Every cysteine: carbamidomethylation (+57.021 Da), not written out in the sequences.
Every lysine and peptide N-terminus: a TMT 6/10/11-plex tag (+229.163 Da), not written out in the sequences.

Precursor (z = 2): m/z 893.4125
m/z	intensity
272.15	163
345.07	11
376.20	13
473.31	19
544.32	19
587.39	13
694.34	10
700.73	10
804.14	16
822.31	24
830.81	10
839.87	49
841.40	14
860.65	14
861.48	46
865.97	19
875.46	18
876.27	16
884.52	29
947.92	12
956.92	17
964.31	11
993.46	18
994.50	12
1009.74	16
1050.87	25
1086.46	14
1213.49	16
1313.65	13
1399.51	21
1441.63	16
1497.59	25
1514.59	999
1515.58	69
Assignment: DYWQGNGYWDPR (99%)
Chemical formula: C80[13C]4H109N20[15N]O23 | Calculated mass: 1784.8110 Da | Precursor mass error: -0.3 ppm | Explained intensity: 80% | Backbone bonds with an ion: 6 of 11 | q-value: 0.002 | Source protein: Histone-lysine N-methyltransferase SETD2 (SETD2, Q9BYW2) | Taxon: Homo sapiens | Observed mass: 1784.810 Da | Residues whose order the peaks leave open: D1-W3, G5-N6, G7-Y8, P11-R12
Assignments: 272.15 (y2), 694.34 (b3), 822.31 (b4), 861.48 (b5-H2O), 884.52 (parent-H2O^2), 993.46 (b6), 994.50 (b6 isotope), 1213.49 (b8), 1399.51 (b9), 1497.59 (b10-NH3), 1514.59 (b10), 1515.58 (b10 isotope)

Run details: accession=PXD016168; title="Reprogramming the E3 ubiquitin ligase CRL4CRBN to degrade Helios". Origin (species): Homo sapiens. Protein digestion was performed with trypsin. For these measurements the instrument was Orbitrap Fusion Lumos and fragmentation was done by CID. Fragment tolerance: 0.5 m/z.